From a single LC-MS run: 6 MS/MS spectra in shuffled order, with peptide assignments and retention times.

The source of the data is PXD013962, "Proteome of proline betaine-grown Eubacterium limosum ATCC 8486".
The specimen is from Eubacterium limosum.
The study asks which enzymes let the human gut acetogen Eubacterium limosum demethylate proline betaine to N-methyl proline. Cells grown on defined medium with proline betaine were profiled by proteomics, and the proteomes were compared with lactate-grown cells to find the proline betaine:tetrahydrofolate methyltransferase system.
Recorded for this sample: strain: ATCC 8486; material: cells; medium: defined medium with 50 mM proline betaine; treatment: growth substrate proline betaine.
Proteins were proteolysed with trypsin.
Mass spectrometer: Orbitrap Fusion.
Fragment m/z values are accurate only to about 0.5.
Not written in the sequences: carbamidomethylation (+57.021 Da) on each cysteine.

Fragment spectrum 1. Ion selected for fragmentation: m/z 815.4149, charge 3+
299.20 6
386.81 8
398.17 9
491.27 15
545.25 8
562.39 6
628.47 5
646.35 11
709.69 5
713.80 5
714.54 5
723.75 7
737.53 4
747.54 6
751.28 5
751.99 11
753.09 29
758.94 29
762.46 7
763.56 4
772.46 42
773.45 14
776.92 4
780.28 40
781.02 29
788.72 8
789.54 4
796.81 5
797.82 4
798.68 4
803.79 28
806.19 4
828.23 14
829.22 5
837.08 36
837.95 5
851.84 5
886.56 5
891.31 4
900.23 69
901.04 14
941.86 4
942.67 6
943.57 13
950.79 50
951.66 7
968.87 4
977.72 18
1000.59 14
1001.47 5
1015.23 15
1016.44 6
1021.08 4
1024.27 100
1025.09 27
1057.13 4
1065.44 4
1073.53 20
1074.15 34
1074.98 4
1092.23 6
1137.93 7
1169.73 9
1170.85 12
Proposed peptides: {"VAQVFTPGTHASTFGGNPLASAASR": "99%"}
Annotated peaks: 1024.27 [y21++]; 900.23 [y19++]; 950.79 [y20++]; 772.46 [y8]; 780.28 [b16++]; 837.08 [b17++]; 758.94 [y23+++]; 1073.53 [y22++]; 977.72 [b20++]; 491.27 [y5]; 1015.23 [y21-H2O++]; 773.45 [y8 isotope]; 1000.59 [y11]; 943.57 [y10]; 646.35 [b6]; 398.17 [b4]; 545.25 [b5 or y6-NH3]; 386.81 [y8++]; 299.20 [b3]; 1092.23 [b23++]; 562.39 [y6]; 1001.47 [y11 isotope]; 886.56 [y9]; 1021.08 [b21++]
Eluted at 27.9 min

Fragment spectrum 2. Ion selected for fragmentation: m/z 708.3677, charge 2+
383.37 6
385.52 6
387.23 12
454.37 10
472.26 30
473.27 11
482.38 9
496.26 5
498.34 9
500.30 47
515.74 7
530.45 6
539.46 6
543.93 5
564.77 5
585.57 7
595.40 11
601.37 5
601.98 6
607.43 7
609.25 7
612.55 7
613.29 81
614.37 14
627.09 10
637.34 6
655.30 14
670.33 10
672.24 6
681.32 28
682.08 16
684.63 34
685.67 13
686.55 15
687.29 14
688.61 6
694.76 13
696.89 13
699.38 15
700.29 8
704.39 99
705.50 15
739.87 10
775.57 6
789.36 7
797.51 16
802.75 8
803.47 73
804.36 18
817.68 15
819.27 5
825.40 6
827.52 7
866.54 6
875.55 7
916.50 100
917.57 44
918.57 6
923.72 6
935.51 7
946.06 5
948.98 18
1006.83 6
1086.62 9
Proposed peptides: {"DVDGIIVPGGFGNR": "99%"}
Annotated peaks: 916.50 [y9]; 704.39 [y7]; 613.29 [b6]; 803.47 [y8]; 500.30 [b5]; 917.57 [y9 isotope]; 472.26 [a5]; 804.36 [y8 isotope]; 705.50 [y7 isotope]; 699.38 [precursor-H2O++]; 614.37 [b6 isotope]; 387.23 [b4]; 595.40 [b6-H2O]; 482.38 [b5-H2O]; 1086.62 [y11]; 607.43 [y6]; 866.54 [b9]; 543.93 [y11++]; 601.37 [y12++]
Eluted at 31.6 min

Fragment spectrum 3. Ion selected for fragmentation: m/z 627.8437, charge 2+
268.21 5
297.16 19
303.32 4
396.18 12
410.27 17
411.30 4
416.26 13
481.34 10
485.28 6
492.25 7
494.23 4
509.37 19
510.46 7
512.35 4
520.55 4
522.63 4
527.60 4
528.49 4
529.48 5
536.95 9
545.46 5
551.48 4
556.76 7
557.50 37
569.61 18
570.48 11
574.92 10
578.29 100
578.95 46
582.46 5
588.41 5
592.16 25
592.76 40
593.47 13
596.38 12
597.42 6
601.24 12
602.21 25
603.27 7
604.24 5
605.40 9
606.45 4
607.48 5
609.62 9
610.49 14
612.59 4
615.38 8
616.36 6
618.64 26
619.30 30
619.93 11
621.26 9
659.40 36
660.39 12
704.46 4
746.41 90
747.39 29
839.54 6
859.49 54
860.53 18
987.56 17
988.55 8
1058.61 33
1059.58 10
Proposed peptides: {"VPAQLSGGELQR": "99%"}
Annotated peaks: 578.29 [y11++ or b6-H2O]; 746.41 [y7]; 859.49 [y8]; 659.40 [y6]; 1058.61 [y10]; 619.30 [precursor-H2O++]; 747.39 [y7 isotope]; 602.21 [y5]; 509.37 [b5]; 860.53 [y8 isotope]; 987.56 [y9]; 416.26 [y3]; 596.38 [b6]; 396.18 [b4]; 660.39 [y6 isotope]; 1059.58 [y10 isotope]; 481.34 [a5]; 988.55 [y9 isotope]; 510.46 [b5 isotope]; 492.25 [b5-NH3]; 603.27 [y5 isotope]; 597.42 [b6 isotope]; 839.54 [b9]; 268.21 [b3]; 545.46 [y4]; 303.32 [y2]
Eluted at 22.2 min

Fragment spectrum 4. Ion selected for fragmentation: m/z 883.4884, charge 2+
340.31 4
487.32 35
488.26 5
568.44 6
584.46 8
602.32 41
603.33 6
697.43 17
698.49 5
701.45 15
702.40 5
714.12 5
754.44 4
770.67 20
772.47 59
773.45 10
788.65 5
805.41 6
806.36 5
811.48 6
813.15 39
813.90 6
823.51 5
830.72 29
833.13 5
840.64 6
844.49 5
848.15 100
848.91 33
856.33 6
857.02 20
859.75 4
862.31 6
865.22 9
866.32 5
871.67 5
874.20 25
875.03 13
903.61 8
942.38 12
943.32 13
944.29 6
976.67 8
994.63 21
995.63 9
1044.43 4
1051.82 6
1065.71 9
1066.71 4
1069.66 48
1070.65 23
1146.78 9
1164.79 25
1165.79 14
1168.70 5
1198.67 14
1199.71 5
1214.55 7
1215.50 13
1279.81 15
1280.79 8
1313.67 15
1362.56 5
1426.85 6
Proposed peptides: {"LIILDEPTVAVDPQSR": "99%"}
Annotated peaks: 772.47 [y7]; 1069.66 [y10]; 602.32 [y5]; 487.32 [y4]; 1164.79 [b11]; 1070.65 [y10 isotope]; 994.63 [b9]; 770.67 [y14++]; 697.43 [b6]; 1313.67 [y12]; 1279.81 [b12]; 701.45 [y6]; 1198.67 [y11]; 1165.79 [b11 isotope]; 773.45 [y7 isotope]; 995.63 [b9 isotope]; 1146.78 [b11-H2O]; 1065.71 [b10]; 976.67 [b9-H2O]; 1280.79 [b12 isotope]; 584.46 [y5-H2O]; 1426.85 [y13]; 603.33 [y5 isotope]; 568.44 [b5]; 698.49 [b6 isotope]; 1199.71 [y11 isotope]; 702.40 [y6 isotope]; 488.26 [y4 isotope]; 714.12 [y13++]; 871.67 [y8]; 1066.71 [b10 isotope]; 754.44 [y7-H2O]; 340.31 [b3]
Eluted at 31.6 min

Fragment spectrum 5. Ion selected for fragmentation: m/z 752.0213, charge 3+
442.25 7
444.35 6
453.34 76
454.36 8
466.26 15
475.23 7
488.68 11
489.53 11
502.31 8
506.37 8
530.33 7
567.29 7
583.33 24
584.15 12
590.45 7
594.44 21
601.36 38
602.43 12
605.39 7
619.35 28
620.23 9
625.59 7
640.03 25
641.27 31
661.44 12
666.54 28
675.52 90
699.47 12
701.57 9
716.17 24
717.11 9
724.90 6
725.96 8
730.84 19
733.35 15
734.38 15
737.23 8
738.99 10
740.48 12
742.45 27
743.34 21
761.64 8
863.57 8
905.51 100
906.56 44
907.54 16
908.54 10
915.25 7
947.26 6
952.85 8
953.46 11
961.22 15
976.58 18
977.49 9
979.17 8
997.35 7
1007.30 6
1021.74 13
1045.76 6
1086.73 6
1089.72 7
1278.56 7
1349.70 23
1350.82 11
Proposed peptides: {"VISAASCTTNCLAPM[Oxidation]ADTLNK": "99%"}
Annotated peaks: 905.51 [y8]; 675.52 [b13++]; 453.34 [y8++]; 906.56 [y8 isotope]; 666.54 [b13-H2O++]; 640.03 [b12++]; 583.33 [b11++]; 1349.70 [b13]; 976.58 [y9]; 1021.74 [y19++]; 661.44 [y6]; 1350.82 [b13 isotope]; 977.49 [y9 isotope]; 863.57 [y15++ or a9]; 442.25 [b5]; 1278.56 [b12]; 625.59 [y11++]; 1089.72 [y10]; 475.23 [y4]; 590.45 [y5]; 1045.76 [b20-H2O++]
Eluted at 25.5 min

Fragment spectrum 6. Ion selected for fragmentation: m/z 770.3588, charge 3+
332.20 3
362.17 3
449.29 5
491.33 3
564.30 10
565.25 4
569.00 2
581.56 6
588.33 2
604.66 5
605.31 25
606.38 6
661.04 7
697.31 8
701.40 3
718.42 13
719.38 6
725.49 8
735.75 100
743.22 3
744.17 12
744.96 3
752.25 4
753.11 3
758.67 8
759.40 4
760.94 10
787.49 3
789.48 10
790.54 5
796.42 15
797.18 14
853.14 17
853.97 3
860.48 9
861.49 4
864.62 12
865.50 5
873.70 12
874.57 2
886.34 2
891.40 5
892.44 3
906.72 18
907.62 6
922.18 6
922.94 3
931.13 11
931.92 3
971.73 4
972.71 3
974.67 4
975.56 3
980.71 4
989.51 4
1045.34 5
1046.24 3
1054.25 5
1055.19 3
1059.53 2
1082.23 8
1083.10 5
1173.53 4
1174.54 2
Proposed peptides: {"TTFVDPDDPANFEAAINENTK": "99%"}
Annotated peaks: 605.31 [y5]; 853.14 [b16++]; 796.42 [b15++]; 718.42 [y6]; 864.62 [y16-H2O++]; 873.70 [y16++]; 931.13 [y17++]; 564.30 [b5]; 760.94 [b14++]; 789.48 [y7]; 860.48 [y8]; 725.49 [b13++]; 719.38 [y6 isotope]; 606.38 [y5 isotope]; 449.29 [b4]; 891.40 [b8]; 790.54 [y7 isotope]; 989.51 [y9]; 1173.53 [b11]; 565.25 [b5 isotope]; 861.49 [y8 isotope]; 491.33 [y4]; 362.17 [y3]; 332.20 [b3-H2O]; 892.44 [b8 isotope]; 1174.54 [b11 isotope]; 569.00 [y10++]; 588.33 [y5-NH3]; 1059.53 [b10]
Eluted at 32.6 min